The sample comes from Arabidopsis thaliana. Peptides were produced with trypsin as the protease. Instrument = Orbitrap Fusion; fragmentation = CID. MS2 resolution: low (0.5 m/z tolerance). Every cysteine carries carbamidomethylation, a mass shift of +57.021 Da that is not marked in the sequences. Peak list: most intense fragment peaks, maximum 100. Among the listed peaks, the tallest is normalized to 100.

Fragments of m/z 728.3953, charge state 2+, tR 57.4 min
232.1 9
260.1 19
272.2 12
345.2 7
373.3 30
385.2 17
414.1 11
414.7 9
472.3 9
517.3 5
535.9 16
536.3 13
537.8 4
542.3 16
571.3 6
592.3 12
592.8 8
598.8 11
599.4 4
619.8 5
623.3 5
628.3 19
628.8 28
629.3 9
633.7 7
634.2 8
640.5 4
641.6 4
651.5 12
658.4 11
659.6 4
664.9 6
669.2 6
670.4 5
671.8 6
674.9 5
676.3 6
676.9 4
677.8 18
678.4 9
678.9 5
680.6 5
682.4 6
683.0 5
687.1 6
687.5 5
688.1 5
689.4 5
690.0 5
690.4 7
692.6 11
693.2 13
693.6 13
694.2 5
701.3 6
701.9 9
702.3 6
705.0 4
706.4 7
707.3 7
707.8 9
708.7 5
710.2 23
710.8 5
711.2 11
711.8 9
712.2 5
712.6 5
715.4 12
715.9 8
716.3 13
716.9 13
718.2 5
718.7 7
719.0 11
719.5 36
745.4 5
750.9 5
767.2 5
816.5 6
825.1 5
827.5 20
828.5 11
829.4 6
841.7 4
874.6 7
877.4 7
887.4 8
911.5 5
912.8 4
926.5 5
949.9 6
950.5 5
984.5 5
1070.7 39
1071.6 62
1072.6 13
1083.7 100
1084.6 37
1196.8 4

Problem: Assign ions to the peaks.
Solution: {"232.1": "a2", "260.1": "b2", "345.2": "a3", "373.3": "b3", "385.2": "y3", "472.3": "y4", "598.8": "y11^2", "640.5": "b6", "719.5": "precursor-H2O^2", "745.4": "y6", "816.5": "y7", "887.4": "y8", "984.5": "b9", "1071.6": "b10", "1072.6": "b10 M+1", "1083.7": "y10", "1084.6": "y10 M+1", "1196.8": "y11"}

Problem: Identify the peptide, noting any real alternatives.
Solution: CVIPVAACISPIR (high)

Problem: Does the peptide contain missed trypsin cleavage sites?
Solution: Zero.

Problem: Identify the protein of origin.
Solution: Protein transport protein SEC23 B (SEC23B, Q8H0S3), residues 32 to 44; the same sequence is also encoded elsewhere (other genes: 1).